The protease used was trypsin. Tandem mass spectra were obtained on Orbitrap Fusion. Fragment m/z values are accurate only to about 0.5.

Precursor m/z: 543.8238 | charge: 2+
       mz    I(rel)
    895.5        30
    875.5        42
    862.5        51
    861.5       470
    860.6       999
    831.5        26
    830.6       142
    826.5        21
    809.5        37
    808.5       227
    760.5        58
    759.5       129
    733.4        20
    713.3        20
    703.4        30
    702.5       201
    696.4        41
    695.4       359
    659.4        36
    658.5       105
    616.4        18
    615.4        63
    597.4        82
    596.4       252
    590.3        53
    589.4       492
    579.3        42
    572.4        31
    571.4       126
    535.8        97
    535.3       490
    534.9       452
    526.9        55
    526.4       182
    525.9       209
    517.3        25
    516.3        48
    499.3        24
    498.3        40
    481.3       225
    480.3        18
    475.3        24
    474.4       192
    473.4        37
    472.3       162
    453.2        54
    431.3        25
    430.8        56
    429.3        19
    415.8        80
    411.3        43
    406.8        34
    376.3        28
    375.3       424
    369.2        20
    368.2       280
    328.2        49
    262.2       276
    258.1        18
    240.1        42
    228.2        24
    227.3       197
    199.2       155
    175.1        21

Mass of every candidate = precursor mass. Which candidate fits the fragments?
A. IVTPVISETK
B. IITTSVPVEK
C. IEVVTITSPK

Answer: B

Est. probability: 0.99
Interpreted peaks: 199.2: a2; 227.3: b2; 328.2: b3; 375.3: y3; 376.3: y3 M+1; 411.3: b4-H2O; 429.3: b4; 430.8: y8++; 472.3: y4; 473.4: y4 M+1; 498.3: b5-H2O; 516.3: b5; 534.9: precursor-H2O++; 571.4: y5; 572.4: y5 M+1; 615.4: b6; 616.4: b6 M+1; 658.5: y6; 659.4: y6 M+1; 759.5: y7; 760.5: y7 M+1; 860.6: y8; 861.5: y8 M+1